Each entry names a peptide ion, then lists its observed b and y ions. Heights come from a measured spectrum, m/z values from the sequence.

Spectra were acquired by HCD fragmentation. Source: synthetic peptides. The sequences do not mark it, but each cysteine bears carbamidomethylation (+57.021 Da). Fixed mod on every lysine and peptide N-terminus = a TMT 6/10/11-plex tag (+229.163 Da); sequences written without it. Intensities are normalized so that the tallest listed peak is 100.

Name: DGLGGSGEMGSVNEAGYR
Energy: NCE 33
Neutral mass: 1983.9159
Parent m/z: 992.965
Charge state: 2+
       peak_mz    rel_int (%)     Annotation
        175.12             35             y1
        345.20            100             b1
        395.20             11             y3
        402.22             32             b2
        466.24             74             y4
        515.30             66             b3
        572.32             32             b4
        629.35             15             b5
        709.33             10             y6
        716.38             25             b6
        902.44             51             b8
        952.45             25             y9
       1033.48             18             b9
       1083.49             26            y10
       1090.50             15            b10
       1177.54             16            b11
       1269.55             13            y12
       1276.60             14            b12
       1356.58             11            y13
       1390.65             11            b13
       1413.61             11            y14
       1470.63             21            y15
       1519.69             14            b14
       1640.73             20            y17

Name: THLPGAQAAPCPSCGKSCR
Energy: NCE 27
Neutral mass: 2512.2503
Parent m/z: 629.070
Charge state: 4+
       peak_mz    rel_int (%)     Annotation
        175.12              2             y1
        234.64              2         b2(2+)
        291.18              3         b3(2+)
        331.22              2             b1
        339.71              1         b4(2+)
        368.22              9         b5(2+)
        403.74             11         b6(2+)
        447.54              2         y9(3+)
        467.77             37         b7(2+)
        468.28             37             b2
        479.89             11        y10(3+)
        503.29             41         b8(2+)
        503.57              3        y11(3+)
        538.81             15         b9(2+)
        581.36             40             b3
        590.79             19         y8(2+)
        644.97             32        y16(3+)
        670.81              7         y9(2+)
        682.67              2        y17(3+)
        719.33            100        y10(2+)
        735.44              1             b5
        754.85             25        y11(2+)
        790.37             27        y12(2+)
        806.47              5             b6
        854.40              9        y13(2+)
        889.92              3        y14(2+)
        918.43              6        y15(2+)
        966.96              6        y16(2+)
       1005.57              2             b8
       1076.60              2             b9
       1180.58              2             y8

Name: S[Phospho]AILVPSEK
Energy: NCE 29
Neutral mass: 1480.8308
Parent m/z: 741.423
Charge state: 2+
       peak_mz    rel_int (%)     Annotation
        376.28             12             y1
        397.17             14             b1
        468.21              2             b2
        505.32              3             y2
        581.29             19             b3
        592.35              3             y3
        689.40            100             y4
        694.37             21             b4
        788.47             20             y5
        793.44             34             b5
        901.56             18             y6
       1014.64              6             y7
       1085.68              8             y8

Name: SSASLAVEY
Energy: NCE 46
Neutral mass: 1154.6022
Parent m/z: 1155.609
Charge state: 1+
       peak_mz    rel_int (%)     Annotation
        182.08              3             y1
        317.20             50             b1
        404.23             80             b2
        475.27             87             b3
        562.30            100             b4
        675.39             15             b5
        746.42              3             b6

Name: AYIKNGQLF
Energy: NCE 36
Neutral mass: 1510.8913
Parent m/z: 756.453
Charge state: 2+
       peak_mz    rel_int (%)     Annotation
        166.09              4             y1
        279.17              3             y2
        301.21             31             b1
        464.27             43             b2
        467.81             13         b4(2+)
        524.83             17         b5(2+)
        553.34             23         b6(2+)
        577.35             23             b3
        617.37            100         b7(2+)
        673.91             26         b8(2+)
        934.61              3             b4
        935.55             22             y6
       1048.64             19             y7
       1105.68              3             b6
       1211.70             15             y8

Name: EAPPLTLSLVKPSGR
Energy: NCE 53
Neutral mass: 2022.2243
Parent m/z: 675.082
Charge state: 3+
       peak_mz    rel_int (%)     Annotation
        175.12             10             y1
        232.14              3             y2
        319.17              1             y3
        359.21             58             b1
        416.23             17             y4
        430.25            100             b2
        527.30             15             b3
        737.44              5             b5
        773.48              2             y5
        838.49              2             b6
        872.55              2             y6
        985.64              1             y7
       1072.67              2             y8